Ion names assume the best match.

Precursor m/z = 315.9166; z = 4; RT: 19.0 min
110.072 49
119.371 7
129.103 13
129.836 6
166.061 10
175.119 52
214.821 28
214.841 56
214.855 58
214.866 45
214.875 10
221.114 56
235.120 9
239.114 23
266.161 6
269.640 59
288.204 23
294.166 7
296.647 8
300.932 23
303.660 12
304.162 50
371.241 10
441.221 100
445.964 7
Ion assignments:
ion	m/z
y_1 +R	175.119
y_2 +E	304.162
y_3 +H	441.221
y_3^2+	221.114
y_4^2+ +P	269.640
b_2 +TH	239.114
internal PH	235.120
internal HK	266.161
immonium H	110.072
Best hit: THKLQDPHER 0.99
Modifications: none
Elemental formula: C53H85N19O17
Calculated monoisotopic mass: 1259.6371 Da
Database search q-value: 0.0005

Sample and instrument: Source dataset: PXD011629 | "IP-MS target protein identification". Experimental condition: material: SDS-PAGE gel band of immunoprecipitate; treatment: immunoprecipitation with monoclonal antibody; extract: antibody pull-down, in-gel digest. Protein digestion was performed with trypsin. The fragmentation method was HCD.